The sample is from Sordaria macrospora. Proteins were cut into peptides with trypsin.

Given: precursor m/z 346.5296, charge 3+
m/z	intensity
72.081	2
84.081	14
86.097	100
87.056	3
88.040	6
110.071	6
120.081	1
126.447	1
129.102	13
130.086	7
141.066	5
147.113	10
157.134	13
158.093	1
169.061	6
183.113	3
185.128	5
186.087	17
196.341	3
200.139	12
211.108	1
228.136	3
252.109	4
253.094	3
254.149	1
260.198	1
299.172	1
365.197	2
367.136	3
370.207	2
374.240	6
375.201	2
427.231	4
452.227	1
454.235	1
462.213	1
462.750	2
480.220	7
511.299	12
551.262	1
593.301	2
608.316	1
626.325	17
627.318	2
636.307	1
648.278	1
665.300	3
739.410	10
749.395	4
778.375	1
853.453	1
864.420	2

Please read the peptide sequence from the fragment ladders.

A neutral mass of 1036.567 Da follows from the precursor at m/z 346.5296 with charge 3+.

y series from the C-terminal end, starting value H2O + H+ (19.018):
y1 147.113: +128.095 = K
y2 260.198: +113.085 = L/I
y3 374.240: +114.042 = N
y4 511.299: +137.059 = H
y5 626.325: +115.026 = D
y6 739.410: +113.085 = L/I
y7 853.453: +114.043 = N
Whole peptide (MH+) minus the last y ion: 184.12 = a gap (could be A + L/I, in either order)

b series (read from the N-terminus; start 1.007, a proton):
b2 185.128: +184.121 = a gap (could be A + L/I, in either order)
b3 299.172: +114.044 = N
b ion 778.375: +479.203 = an unresolved gap
Step from the final b ion to the whole peptide (MH+ - H2O): 241.19 = a gap (could be K + L/I, in either order)

Partial sequence: [184.121 Da]NLDHNLK. Read L as L or I.

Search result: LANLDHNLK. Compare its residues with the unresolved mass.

LA accounts for the 184.121 gap (calc. 184.121).
Calculated mass 1036.567 Da; observed 1036.567 Da.

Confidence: confident
Peak annotations: 86.10 [immonium L/I], 186.09 [internal AN], 626.33 [y5], 84.08 [immonium K-NH3], 129.10 [y1-H2O], 157.13 [a2], 511.30 [y4], 200.14 [internal NL-CO], 739.41 [y6], 147.11 [y1], 480.22 [internal NLDH], 130.09 [y1-NH3], 374.24 [y3], 88.04 [immonium D], 110.07 [immonium H], 185.13 [b2], 427.23 [y7++], 252.11 [internal HN], 367.14 [internal DHN], 87.06 [immonium N], 228.14 [internal NL], 253.09 [internal DH], 370.21 [y6++], 462.75 [y8++], 158.09 [internal AN-CO], 260.20 [y2], 454.24 [y8-NH3++], 608.32 [y5-H2O], 778.38 [b7], 299.17 [b3], 853.45 [y7]